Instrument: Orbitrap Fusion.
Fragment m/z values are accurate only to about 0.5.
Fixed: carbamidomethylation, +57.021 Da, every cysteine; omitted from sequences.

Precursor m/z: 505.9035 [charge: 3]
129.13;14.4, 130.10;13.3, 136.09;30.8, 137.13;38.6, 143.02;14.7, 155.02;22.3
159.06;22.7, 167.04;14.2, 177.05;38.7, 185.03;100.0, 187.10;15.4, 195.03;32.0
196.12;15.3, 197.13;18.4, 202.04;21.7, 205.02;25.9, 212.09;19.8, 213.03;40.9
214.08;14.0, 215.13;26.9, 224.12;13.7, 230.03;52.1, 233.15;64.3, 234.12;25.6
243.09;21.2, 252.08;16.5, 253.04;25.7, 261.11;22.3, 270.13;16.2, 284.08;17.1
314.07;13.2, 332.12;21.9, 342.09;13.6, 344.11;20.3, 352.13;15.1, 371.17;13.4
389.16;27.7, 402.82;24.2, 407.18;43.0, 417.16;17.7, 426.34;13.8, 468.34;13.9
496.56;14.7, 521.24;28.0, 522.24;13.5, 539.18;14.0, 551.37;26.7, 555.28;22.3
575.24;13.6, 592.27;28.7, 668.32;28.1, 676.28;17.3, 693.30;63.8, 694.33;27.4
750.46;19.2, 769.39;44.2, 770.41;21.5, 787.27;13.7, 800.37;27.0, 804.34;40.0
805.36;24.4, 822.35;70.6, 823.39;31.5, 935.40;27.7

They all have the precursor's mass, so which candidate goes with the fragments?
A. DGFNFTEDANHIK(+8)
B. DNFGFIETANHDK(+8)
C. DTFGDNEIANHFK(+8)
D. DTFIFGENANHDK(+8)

It is B, DNFGFIETANHDK(+8). Matches (b and y ions) = 3 for A, 11 for B, 1 for C and 6 for D.

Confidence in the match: confident
Peaks accounted for:
- y1, 155.02
- y2, 270.13
- y3, 407.18
- y4, 521.24
- y4(2+), 261.11
- y5, 592.27
- y6, 693.30
- y7, 822.35
- y8, 935.40
- y8(2+), 468.34
- b2, 230.03
- b10(2+), 555.28
- y1-18, 137.13
- y2-18, 252.08
- y3-18, 389.16
- y5-17, 575.24
- b2-18, 212.09
- b2-17, 213.03
- b4-17, 417.16
- a2, 202.04
- b6-18 or y6-17, 676.28
- y7 iso1, 823.39